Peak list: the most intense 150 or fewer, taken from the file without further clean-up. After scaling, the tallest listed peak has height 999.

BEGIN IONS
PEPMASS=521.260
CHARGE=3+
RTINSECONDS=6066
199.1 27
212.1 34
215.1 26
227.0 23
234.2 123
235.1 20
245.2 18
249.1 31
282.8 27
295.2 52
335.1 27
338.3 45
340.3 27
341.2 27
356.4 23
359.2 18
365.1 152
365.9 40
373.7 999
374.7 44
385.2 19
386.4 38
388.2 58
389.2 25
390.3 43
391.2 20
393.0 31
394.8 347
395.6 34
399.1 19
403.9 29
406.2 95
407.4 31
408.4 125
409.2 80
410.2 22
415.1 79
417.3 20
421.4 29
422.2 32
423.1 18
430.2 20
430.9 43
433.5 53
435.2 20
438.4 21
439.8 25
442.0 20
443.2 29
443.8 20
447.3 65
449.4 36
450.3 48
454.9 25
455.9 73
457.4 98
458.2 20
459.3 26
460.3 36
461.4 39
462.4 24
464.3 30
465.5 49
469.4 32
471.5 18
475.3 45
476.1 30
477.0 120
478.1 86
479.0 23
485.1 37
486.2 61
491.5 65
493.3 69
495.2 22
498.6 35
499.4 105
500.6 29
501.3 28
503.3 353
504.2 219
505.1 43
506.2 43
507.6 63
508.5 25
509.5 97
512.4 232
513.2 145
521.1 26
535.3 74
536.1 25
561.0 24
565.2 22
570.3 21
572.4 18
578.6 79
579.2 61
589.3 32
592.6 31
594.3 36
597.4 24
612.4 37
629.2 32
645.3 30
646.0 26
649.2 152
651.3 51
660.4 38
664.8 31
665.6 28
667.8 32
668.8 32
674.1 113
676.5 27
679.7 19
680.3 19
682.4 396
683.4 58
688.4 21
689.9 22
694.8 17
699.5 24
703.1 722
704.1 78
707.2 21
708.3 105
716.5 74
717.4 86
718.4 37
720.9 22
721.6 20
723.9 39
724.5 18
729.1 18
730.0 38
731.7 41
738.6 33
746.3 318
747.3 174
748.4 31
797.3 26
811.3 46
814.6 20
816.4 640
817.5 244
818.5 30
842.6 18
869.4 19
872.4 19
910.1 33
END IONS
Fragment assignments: 234.2 (y(2) +SK), 406.2 (y(4) +GD), 535.3 (y(5) +E), 649.2 (y(6) +N), 746.3 (y(7) +P), 373.7 (y(7)(2+)), 682.4 (y(12)(2+)), 199.1 (b(2) +VV), 816.4 (b(7)), 457.4 (b(8)(2+) +P), 708.3 (b(13)(2+)), 407.4 (y(4) 13C), 536.1 (y(5) 13C), 747.3 (y(7) 13C), 817.5 (b(7) 13C)
Assignment: VVFHGYLPNEGDSK (99%)
Modifications: none
Molecular formula: C71H104N18O22
Calculated mass: 1560.7573 Da
Intensity explained: 33%
Bond coverage: 7 of 13
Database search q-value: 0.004
Observed mass: 1560.758 Da
Specificity: one end was not made by the enzyme
Residues whose order the peaks leave open: F3-L7, G11-D12

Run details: Sample conditions: organism: Bacillus subtilis; strain: 168 trp+; material: cells; extract: Arg-C digest; method: LTQ Orbitrap Elite, CID. Fragmentation was carried out by CID. MS2 resolution: low (0.5 m/z tolerance).